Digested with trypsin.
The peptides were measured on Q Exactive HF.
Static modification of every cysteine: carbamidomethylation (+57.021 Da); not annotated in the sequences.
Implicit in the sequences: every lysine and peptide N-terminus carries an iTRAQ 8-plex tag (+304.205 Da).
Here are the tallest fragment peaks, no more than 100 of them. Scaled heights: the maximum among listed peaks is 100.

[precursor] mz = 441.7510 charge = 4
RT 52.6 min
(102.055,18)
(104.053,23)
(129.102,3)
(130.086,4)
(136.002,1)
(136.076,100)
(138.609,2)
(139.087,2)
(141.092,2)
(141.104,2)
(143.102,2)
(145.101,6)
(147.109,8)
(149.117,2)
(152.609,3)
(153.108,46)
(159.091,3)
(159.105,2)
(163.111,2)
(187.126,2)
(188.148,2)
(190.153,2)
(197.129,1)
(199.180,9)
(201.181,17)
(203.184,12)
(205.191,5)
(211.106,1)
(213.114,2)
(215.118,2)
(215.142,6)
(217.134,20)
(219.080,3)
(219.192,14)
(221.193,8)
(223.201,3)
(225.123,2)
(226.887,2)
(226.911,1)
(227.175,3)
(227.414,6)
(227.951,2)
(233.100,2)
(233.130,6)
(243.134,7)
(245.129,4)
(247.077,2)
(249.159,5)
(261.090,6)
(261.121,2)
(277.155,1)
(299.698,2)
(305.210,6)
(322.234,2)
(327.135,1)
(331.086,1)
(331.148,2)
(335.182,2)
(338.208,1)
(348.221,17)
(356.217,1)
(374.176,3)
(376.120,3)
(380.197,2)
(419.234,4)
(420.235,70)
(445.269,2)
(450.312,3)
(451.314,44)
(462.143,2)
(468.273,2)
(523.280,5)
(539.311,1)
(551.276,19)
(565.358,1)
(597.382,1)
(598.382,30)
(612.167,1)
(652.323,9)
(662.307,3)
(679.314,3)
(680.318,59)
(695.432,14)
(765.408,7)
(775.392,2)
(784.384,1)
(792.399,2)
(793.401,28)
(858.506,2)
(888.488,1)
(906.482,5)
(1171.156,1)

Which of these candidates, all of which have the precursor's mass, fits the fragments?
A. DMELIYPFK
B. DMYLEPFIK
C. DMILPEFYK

It's A: DMELIYPFK. Match counts for b and y ions: 11 for A, 3 for B and 3 for C.

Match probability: 99%
Interpreted peaks:
102.055: imm. E
104.053: imm. M
136.076: imm. Y
199.180: internal LI-CO
217.134: internal PF-CO
225.123: internal EL-H2O
227.175: internal LI
243.134: internal EL
245.129: internal PF
249.159: internal IY-CO
261.090: internal ME
261.121: internal YP
277.155: internal IY
299.698: y2++
305.210: intact tag
338.208: internal ELI-H2O
348.221: y3++
356.217: internal ELI
420.235: b1
451.314: y1
523.280: a2
551.276: b2
598.382: y2
652.323: a3
662.307: b3-H2O
680.318: b3
695.432: y3
765.408: a4
775.392: b4-H2O
793.401: b4
858.506: y4
906.482: b5